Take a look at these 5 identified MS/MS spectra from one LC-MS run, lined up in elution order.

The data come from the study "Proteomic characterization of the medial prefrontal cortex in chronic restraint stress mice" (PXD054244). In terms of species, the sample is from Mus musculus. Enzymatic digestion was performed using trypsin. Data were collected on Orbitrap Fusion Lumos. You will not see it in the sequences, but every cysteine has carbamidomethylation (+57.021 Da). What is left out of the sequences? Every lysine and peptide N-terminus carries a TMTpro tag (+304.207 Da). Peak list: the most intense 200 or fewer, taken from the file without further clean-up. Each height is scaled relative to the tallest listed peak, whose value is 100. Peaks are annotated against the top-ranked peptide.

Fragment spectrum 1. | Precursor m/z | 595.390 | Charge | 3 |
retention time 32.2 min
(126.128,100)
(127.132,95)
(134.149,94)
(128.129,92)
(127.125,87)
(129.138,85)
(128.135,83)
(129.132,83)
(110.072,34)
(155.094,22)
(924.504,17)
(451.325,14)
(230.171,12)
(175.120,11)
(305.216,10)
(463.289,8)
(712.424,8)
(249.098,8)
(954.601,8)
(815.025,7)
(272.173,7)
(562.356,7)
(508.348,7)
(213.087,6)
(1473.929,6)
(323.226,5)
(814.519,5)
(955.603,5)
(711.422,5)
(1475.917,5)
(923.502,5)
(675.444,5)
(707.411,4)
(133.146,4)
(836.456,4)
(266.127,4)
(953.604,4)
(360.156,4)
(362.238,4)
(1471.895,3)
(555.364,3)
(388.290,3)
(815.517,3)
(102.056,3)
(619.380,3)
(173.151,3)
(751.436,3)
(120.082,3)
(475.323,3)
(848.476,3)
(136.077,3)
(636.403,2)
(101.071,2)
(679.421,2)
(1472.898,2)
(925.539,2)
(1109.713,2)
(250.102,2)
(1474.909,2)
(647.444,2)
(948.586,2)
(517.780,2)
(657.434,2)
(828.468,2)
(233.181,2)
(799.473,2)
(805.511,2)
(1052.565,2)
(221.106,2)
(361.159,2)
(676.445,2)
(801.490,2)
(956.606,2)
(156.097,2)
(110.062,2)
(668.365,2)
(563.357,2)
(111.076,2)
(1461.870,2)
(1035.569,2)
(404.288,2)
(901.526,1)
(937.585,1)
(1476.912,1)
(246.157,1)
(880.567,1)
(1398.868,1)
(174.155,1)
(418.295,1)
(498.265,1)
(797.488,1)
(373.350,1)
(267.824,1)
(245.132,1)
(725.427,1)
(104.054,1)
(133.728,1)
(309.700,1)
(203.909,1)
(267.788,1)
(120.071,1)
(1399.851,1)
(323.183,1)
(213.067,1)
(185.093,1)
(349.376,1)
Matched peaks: reporter ion at 126.128 | reporter ion at 127.132 | reporter ion at 134.149 | reporter ion at 128.129 | reporter ion at 127.125 | reporter ion at 129.138 | reporter ion at 128.135 | reporter ion at 129.132 | y1 at 451.325 | intact tag at 305.216 | b3 at 562.356 | b4 at 675.444 | reporter ion at 133.146 | b1 at 362.238 | y4^2+ at 555.364 | imm E at 102.056 | b2 at 475.323 | y4 at 1109.713 | a4 at 647.444 | b4-H2O at 657.434 | b4 iso1 at 676.445 | b3 iso1 at 563.357 | b6 at 901.526
Assignment: GISLPEKK
Confidence in the match: fairly confident, 90%
Alternatives: none found

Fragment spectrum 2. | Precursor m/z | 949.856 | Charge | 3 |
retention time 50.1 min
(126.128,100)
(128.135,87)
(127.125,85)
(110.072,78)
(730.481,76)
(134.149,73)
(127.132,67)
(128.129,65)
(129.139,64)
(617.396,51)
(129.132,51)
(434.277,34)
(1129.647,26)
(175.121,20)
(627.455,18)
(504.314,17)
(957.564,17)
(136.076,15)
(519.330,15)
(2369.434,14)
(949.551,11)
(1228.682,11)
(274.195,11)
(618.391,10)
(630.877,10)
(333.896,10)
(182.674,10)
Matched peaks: reporter ion at 126.128 | reporter ion at 128.135 | reporter ion at 127.125 | imm H at 110.072 | b5 at 730.481 | reporter ion at 134.149 | reporter ion at 127.132 | reporter ion at 128.129 | reporter ion at 129.139 | b4 at 617.396 | reporter ion at 129.132 | b6^2+ at 434.277 | y10 at 1129.647 | y1 at 175.121 | y5 at 627.455 | b3 at 504.314 | y8 at 957.564 | imm Y at 136.076 | b8^2+ at 519.330 | y11 at 1228.682
Assignment: AAGIIHLGATSCYVGDNTDLIILR
Confidence in the match: fairly confident, 90%
Alternatives: none found

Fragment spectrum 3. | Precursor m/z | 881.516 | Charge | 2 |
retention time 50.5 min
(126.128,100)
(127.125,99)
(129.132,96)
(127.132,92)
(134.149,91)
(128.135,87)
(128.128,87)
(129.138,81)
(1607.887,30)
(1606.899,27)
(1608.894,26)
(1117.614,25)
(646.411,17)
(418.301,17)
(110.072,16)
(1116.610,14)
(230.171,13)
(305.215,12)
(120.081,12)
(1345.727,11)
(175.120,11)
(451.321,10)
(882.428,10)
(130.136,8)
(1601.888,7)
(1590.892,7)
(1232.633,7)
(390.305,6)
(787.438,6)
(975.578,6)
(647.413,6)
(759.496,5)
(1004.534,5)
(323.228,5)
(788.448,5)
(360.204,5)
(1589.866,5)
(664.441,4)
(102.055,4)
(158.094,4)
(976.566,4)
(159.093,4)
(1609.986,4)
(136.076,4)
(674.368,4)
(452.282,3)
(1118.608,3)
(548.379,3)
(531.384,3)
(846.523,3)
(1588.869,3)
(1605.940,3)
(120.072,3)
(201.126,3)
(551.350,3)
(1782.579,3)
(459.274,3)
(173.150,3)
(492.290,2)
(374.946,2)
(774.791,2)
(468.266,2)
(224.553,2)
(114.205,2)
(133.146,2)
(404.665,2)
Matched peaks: reporter ion at 126.128 | reporter ion at 127.125 | reporter ion at 129.132 | reporter ion at 127.132 | reporter ion at 134.149 | reporter ion at 128.135 | reporter ion at 128.128 | reporter ion at 129.138 | b3 at 646.411 | b1 at 418.301 | y11 at 1116.610 | intact tag at 305.215 | y1 at 175.120 | reporter ion at 130.136 | a1 at 390.305 | y8 at 787.438 | b6 at 975.578 | b3 iso1 at 647.413 | b4 at 759.496 | y8 iso1 at 788.448 | y4 at 360.204 | imm E at 102.055 | y1-NH3 at 158.094 | y7 at 674.368 | b2 at 531.384 | b5 at 846.523 | y5 at 459.274 | reporter ion at 133.146
Assignment: LLDISELNTVGAGR
Confidence in the match: fairly confident, 90%
Alternatives: none found

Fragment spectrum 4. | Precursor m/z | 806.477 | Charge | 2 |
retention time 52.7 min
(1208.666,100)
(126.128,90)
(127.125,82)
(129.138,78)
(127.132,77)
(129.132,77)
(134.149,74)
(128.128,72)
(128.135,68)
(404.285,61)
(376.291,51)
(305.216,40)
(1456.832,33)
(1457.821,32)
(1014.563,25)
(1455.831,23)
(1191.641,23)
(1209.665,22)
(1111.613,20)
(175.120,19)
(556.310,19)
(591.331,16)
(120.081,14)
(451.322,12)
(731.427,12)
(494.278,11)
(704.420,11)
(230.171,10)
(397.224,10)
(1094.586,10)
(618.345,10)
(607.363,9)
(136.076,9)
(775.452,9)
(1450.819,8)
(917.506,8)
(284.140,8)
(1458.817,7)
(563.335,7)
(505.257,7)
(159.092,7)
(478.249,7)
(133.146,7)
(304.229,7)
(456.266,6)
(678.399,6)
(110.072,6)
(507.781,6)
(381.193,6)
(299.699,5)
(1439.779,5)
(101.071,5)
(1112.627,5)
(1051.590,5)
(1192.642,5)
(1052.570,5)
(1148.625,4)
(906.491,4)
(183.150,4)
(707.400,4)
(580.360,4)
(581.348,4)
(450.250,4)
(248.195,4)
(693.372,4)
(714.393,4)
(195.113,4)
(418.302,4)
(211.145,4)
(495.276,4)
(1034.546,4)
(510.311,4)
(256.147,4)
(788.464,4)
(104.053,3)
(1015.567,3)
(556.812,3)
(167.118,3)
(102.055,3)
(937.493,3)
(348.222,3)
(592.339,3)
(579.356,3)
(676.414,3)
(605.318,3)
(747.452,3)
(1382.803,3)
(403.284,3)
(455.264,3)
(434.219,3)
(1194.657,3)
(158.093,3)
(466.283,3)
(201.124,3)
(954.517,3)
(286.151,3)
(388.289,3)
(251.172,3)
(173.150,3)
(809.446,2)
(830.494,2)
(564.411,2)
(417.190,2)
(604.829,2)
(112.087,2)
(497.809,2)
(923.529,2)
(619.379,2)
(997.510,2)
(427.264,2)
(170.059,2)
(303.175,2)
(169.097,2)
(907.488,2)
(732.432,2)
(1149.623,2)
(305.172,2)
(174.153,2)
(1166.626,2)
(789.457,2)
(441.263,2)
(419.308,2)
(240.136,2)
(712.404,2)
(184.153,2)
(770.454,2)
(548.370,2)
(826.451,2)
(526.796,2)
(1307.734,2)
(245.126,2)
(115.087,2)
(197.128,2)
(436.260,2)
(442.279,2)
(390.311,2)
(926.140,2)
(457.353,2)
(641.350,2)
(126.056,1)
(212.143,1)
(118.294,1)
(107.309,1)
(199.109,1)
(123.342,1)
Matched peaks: y10 at 1208.666 | reporter ion at 126.128 | reporter ion at 127.125 | reporter ion at 129.138 | reporter ion at 127.132 | reporter ion at 129.132 | reporter ion at 134.149 | reporter ion at 128.128 | reporter ion at 128.135 | b1 at 404.285 | a1 at 376.291 | intact tag at 305.216 | y8 at 1014.563 | y10-NH3 at 1191.641 | y10 iso1 at 1209.665 | y9 at 1111.613 | y1 at 175.120 | y9^2+ at 556.310 | int(PPPWL) at 591.331 | y6 at 731.427 | int(PPWL) at 494.278 | int(PPPWLI) at 704.420 | int(PWL) at 397.224 | y9-NH3 at 1094.586 | y5 at 618.345 | int(PPWLI) at 607.363 | y7 at 917.506 | int(PW) at 284.140 | y4 at 505.257 | imm W at 159.092 | int(PPPW) at 478.249 | reporter ion at 133.146 | int(PPWLIA) at 678.399 | y8^2+ at 507.781 | int(PPW) at 381.193 | imm Q at 101.071 | y10-NH3 iso1 at 1192.642 | int(PWLIA) at 581.348 | y6-NH3 at 714.393 | int(PP) at 195.113 | int(PWLI) at 510.311 | int(PW-CO) at 256.147 | imm M at 104.053 | y8 iso1 at 1015.567 | y9^2+ iso1 at 556.812 | int(PP-CO) at 167.118 | int(PPPWL) iso1 at 592.339 | y3 at 434.219 | y1-NH3 at 158.093 | y2-NH3 at 286.151 | y3-NH3 at 417.190 | imm R-NH3 at 112.087 | y6 iso1 at 732.432
Assignment: VPPPWLIAMQR
Confidence in the match: confident, 99%
Alternatives: none found

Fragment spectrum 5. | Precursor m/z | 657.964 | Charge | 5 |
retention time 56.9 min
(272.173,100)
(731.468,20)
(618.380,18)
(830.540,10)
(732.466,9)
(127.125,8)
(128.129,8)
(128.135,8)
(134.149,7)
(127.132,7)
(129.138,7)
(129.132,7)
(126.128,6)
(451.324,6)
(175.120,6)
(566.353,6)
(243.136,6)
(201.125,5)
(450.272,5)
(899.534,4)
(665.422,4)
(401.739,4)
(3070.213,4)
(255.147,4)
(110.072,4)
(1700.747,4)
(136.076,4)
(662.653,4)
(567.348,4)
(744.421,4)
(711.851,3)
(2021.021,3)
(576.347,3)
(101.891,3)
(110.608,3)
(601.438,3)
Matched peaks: b4 at 731.468 | b3 at 618.380 | b5 at 830.540 | b4 iso1 at 732.466 | reporter ion at 127.125 | reporter ion at 128.129 | reporter ion at 128.135 | reporter ion at 134.149 | reporter ion at 127.132 | reporter ion at 129.138 | reporter ion at 129.132 | reporter ion at 126.128 | y1 at 451.324 | y2 at 566.353 | y5^2+ at 450.272 | y5 at 899.534 | y3 at 665.422 | y4^2+ at 401.739 | imm H at 110.072
Assignment: LAELVIEVLQQNEEHHAEPHVDK
Confidence in the match: fairly confident, 90%
Alternatives: none found